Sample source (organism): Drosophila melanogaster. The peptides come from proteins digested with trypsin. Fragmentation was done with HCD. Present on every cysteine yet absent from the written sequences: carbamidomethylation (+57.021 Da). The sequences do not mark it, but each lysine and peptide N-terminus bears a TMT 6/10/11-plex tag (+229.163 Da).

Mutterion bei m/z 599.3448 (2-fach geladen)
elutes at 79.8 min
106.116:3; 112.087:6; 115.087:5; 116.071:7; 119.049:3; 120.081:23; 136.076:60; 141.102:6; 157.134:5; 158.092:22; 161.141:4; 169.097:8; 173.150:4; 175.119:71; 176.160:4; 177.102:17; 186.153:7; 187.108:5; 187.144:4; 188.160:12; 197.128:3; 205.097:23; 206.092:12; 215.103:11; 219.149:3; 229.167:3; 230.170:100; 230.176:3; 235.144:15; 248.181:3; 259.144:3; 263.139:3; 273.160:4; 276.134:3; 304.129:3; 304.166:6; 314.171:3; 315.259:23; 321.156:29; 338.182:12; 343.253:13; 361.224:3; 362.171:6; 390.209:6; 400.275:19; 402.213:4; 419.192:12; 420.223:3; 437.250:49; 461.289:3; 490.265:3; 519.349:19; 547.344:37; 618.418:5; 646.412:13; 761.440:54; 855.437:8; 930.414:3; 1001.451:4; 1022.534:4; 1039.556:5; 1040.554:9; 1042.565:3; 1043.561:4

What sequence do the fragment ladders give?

The precursor's neutral mass is 1196.675 Da, given m/z 599.3448 and charge 2+.

The y series goes from the C-terminus, and its starting value is water plus a proton (19.018):
y1 175.119: +156.101 = R
y2 338.182: +163.063 = Y
y3 437.250: +99.068 = V
y? 855.437: +418.187 = unidentified residues
MH+ minus the last y ion: 342.25 = L/I with the terminal +229.16

The b ladder begins at 1.007 (a proton) and is read from the N-terminus:
b1 343.253: +342.246 = L/I with the terminal +229.16
b2 400.275: +57.022 = G
b3 547.344: +147.069 = F
b4 646.412: +99.068 = V
b5 761.440: +115.028 = D
Taking water and the last b ion from MH+ leaves 418.23 = unidentified residues

The sequence assigned to this spectrum is IGFVDVYR, and its computed mass is 1196.676 Da. Caveat: nothing in these steps tells L from I.

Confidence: 0.99
Assigned peaks:
- R-NH3 immonium, 112.087
- F immonium, 120.081
- Y immonium, 136.076
- y1-NH3, 158.092
- y1, 175.119
- internal GF-CO, 177.102
- internal VD-CO, 187.108
- internal GF, 205.097
- internal VD, 215.103
- intact tag, 230.170
- internal VY-CO, 235.144
- internal VY, 263.139
- internal GFV, 304.166
- internal VDV, 314.171
- a1, 315.259
- y2-NH3, 321.156
- y2, 338.182
- b1, 343.253
- internal FVD, 362.171
- b2, 400.275
- internal GFVD, 419.192
- y3-NH3, 420.223
- y3, 437.250
- a3, 519.349
- b3, 547.344
- a4, 618.418
- b4, 646.412
- b5, 761.440
- y7, 855.437